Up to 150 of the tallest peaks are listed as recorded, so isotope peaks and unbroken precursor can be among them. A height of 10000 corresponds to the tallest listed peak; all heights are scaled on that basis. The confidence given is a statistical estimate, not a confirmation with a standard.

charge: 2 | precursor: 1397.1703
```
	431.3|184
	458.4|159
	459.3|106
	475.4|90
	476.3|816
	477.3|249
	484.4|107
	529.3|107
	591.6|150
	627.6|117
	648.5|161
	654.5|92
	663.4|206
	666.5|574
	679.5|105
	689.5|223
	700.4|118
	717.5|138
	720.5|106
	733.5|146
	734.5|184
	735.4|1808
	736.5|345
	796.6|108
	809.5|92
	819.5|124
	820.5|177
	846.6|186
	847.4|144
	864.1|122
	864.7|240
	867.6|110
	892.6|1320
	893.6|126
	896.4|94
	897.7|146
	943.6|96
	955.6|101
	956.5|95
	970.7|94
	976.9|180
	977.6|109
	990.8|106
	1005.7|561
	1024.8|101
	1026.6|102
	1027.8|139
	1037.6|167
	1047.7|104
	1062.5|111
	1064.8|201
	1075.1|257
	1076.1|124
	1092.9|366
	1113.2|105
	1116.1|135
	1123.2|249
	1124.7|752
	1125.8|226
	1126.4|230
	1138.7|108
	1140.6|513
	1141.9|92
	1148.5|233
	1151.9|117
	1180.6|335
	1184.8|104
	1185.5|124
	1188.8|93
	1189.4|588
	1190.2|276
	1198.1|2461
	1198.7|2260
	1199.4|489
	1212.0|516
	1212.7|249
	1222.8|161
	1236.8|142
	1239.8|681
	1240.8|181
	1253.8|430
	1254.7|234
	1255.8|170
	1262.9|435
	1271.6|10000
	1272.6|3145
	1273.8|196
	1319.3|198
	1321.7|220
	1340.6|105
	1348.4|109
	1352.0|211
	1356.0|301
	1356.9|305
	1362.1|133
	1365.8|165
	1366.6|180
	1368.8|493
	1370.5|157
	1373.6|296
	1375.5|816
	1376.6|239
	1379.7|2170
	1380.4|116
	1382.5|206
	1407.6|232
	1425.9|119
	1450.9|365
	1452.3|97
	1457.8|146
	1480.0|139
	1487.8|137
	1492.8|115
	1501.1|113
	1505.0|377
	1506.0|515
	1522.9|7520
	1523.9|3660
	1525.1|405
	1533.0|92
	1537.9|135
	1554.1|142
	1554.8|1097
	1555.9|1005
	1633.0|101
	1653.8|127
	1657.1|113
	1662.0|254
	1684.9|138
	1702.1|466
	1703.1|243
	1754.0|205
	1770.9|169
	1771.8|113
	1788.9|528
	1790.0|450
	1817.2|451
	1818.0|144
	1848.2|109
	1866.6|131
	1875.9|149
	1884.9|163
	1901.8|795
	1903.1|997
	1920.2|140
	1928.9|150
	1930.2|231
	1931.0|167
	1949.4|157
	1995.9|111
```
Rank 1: GVLETR(+10.01)PELSFPADMYLEGSDQYR(+10.01) (99%)
Modifications: a heavy SILAC label on R6 and a heavy SILAC label on R24 | Intensity explained: 57% | Bonds covered: 10 of 23 | From protein: Isoleucine--tRNA ligase (ileS, A6QG93) | Location: 537-560 | Measured neutral mass: 2792.326 Da | Residues the ladder does not order: G1-L3, T5-R6, P7-E8, S10-F11, P12-D14, Y16-E18, G19-D21, Q22-R24
Assignments: {"476.3": "y3", "477.3": "y3 iso1", "666.5": "b6", "735.4": "y6", "736.5": "y6 iso1", "864.7": "a8", "892.6": "b8", "893.6": "b8 iso1", "1005.7": "b9", "1140.6": "y9", "1198.1": "y20++", "1239.8": "b11", "1240.8": "b11 iso1", "1262.9": "y21++", "1271.6": "y10", "1272.6": "y10 iso1", "1505.0": "b14-H2O", "1506.0": "b14-NH3", "1522.9": "b14", "1523.9": "b14 iso1", "1554.8": "y13", "1555.9": "y13 iso1", "1901.8": "y16"}

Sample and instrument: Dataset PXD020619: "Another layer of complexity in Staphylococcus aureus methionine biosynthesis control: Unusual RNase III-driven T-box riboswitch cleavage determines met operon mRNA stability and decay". This one is from Staphylococcus aureus subsp. aureus str. Newman. For digestion, trypsin was used. How were the ions fragmented? By CID. Fragment masses are of low resolution, good to about 0.5 m/z.